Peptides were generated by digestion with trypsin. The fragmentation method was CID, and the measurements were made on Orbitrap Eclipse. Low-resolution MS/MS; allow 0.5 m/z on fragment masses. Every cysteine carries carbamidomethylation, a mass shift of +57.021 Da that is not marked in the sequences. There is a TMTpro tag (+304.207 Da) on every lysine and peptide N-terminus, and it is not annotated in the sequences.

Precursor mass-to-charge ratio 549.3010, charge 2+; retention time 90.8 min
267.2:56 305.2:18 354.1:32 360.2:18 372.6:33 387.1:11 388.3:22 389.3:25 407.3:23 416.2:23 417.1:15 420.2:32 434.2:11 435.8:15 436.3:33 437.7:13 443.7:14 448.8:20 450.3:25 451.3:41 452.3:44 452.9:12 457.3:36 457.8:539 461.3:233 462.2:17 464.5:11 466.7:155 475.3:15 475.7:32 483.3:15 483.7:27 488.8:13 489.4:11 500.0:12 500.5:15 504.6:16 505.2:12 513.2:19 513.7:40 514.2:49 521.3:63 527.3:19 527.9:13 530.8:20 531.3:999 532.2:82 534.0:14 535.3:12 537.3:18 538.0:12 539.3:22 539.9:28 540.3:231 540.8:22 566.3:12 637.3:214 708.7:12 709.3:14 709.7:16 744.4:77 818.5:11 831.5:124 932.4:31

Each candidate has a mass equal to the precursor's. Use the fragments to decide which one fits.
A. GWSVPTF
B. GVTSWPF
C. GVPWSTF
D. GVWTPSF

Answer: C

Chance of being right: 98%
Fragment annotation:
y2 267.2
y3 354.1
b2 461.3
b2+i 462.2
y5 637.3
b4 744.4
b5 831.5
b6 932.4